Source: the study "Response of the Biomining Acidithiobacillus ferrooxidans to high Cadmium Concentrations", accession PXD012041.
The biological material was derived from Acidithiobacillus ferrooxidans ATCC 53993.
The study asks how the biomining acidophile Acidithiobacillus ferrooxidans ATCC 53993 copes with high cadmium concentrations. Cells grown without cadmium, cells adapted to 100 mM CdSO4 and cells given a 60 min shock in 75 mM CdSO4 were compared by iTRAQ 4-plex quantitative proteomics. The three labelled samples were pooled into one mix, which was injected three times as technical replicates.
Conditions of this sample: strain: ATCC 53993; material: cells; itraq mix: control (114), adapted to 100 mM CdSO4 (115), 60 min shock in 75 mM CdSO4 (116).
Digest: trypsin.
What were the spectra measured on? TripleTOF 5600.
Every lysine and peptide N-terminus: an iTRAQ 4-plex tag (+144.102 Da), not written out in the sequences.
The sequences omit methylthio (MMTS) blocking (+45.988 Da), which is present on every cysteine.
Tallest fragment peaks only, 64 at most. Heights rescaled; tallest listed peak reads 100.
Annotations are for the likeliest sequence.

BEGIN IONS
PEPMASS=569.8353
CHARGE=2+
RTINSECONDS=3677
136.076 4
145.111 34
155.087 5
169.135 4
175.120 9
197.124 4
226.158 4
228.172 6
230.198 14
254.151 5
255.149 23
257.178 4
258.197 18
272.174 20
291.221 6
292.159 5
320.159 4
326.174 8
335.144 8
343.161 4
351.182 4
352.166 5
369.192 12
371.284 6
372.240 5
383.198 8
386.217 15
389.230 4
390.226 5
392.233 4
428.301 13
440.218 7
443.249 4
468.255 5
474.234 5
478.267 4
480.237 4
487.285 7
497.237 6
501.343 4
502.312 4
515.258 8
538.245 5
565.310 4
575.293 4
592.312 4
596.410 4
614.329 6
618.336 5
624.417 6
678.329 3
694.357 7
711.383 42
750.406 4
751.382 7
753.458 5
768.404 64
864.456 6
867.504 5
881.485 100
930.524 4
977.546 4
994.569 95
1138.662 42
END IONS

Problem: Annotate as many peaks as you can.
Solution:
- 175.120: y1 +R
- 272.174: y2 +P
- 386.217: y3 +N
- 515.258: y4 +E
- 614.329: y5 +V
- 711.383: y6 +P
- 768.404: y7 +G
- 881.485: y8 +L
- 258.197: b1 +I
- 371.284: b2 +L
- 428.301: b3 +G
- 624.417: b5 +PV
- 753.458: b6 +E
- 867.504: b7 +N
- 255.149: y2-NH3
- 369.192: y3-NH3
- 694.357: y6-NH3
- 750.406: y7-H2O
- 751.382: y7-NH3
- 864.456: y8-NH3
- 230.198: a1
- 254.151: internal GPV
- 326.174: internal PVE
- 343.161: internal VEN
- 383.198: internal GPVE
- 440.218: internal PVEN
- 145.111: intact tag

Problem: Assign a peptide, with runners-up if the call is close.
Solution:
1. ILGPVENPR - 99%

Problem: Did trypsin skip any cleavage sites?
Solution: No, none.

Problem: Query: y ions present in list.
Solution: y1, y2, y3, y4, y5, y6, y7 and y8.

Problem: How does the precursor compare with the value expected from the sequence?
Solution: The theoretical value, m/z 569.8387, yields a relative error of -5.9 ppm.

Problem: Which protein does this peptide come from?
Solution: ABC transporter substrate-binding protein (DN052_00915, A0A2W1K4U5), residues 179 to 187.